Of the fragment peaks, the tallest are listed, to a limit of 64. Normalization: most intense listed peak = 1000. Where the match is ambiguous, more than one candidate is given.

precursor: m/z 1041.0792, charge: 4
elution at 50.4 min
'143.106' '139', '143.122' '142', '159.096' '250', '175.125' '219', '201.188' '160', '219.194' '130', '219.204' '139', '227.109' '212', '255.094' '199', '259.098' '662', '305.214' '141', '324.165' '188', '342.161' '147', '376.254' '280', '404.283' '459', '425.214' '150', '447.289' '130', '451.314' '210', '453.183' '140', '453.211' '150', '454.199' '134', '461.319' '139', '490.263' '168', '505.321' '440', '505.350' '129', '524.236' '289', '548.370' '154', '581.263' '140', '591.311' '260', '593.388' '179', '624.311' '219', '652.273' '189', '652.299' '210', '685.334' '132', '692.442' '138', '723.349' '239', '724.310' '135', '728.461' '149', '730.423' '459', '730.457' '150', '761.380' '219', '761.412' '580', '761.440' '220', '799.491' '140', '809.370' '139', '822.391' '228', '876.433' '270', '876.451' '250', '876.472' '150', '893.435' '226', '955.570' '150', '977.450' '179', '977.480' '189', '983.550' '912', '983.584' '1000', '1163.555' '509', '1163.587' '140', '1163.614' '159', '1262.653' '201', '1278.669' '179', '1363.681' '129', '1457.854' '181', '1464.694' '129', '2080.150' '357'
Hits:
1) (+304.21)-AAPIAAPEK(+304.21)PPEEELNPFLIFPNPEENFK(+304.21) (good, 90%)
PTMs: an iTRAQ 8-plex tag on the N-terminus, an iTRAQ 8-plex tag on K9 and an iTRAQ 8-plex tag on K29
Chemical formula: C173[13C]21H298N43[15N]3O54
Monoisotopic mass: 4160.2602 Da
Precursor error: +6.6 ppm
Explained intensity: 15%
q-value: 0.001
Order taken from the database: P3-A5, P7-F21, N23-F28
Labelled peaks: cleaved tag at 305.214, b1 at 376.254, b2 at 447.289, y1 at 451.314, y7++ at 591.311, b5 at 728.461, y10-NH3++ at 761.412, b6 at 799.491, y7-H2O at 1163.587, y8 at 1278.669

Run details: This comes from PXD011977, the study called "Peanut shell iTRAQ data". The origin of the sample is Arachis hypogaea. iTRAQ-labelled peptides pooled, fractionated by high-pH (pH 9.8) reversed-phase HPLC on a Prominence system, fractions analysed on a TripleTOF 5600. The enzyme used for digestion was trypsin. Analysis was carried out on TripleTOF 5600.